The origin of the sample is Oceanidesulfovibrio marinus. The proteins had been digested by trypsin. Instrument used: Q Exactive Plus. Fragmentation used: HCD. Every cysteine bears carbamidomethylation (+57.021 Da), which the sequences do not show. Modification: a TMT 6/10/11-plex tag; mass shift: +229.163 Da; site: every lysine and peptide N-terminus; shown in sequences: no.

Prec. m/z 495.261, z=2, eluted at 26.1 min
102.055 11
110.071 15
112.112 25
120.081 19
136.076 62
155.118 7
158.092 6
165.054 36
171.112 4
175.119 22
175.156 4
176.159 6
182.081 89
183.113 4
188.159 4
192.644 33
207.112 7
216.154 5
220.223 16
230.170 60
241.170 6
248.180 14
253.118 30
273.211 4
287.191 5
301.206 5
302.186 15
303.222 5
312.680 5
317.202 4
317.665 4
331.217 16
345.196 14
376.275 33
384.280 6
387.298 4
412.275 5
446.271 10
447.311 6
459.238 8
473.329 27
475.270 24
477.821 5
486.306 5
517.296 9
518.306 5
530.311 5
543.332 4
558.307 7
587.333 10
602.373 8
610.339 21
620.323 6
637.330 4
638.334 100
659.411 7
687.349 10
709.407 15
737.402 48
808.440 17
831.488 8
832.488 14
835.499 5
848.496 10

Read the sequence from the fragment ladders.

Given a precursor m/z of 495.261 and a charge of 2+, the neutral mass equals 988.507 Da.

b-ion ladder, read starting at the N-terminus, from a single proton (1.007):
b1 331.217: +330.210 = T with the terminal +229.16
b3 475.270: +144.053 = possibly G + S (order not shown)
b4 638.334: +163.064 = Y
b5 737.402: +99.068 = V
b6 808.440: +71.038 = A
Gap from the last b ion to MH+ - H2O: 163.06 = Y

Partial sequence: T[gap 144.053]YVAY.

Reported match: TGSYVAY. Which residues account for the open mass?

GS weighs 144.053, for the gap of 144.053.
Calculated mass 988.507 Da; observed 988.507 Da.

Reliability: 95%
Fragment assignments: 182.08 -> y1; 253.12 -> y2; 331.22 -> b1; 475.27 -> b3; 638.33 -> b4; 737.40 -> b5; 808.44 -> b6; 620.32 -> b4-H2O; 303.22 -> a1; 610.34 -> a4; 709.41 -> a5; 136.08 -> Imm-Y; 230.17 -> cleaved tag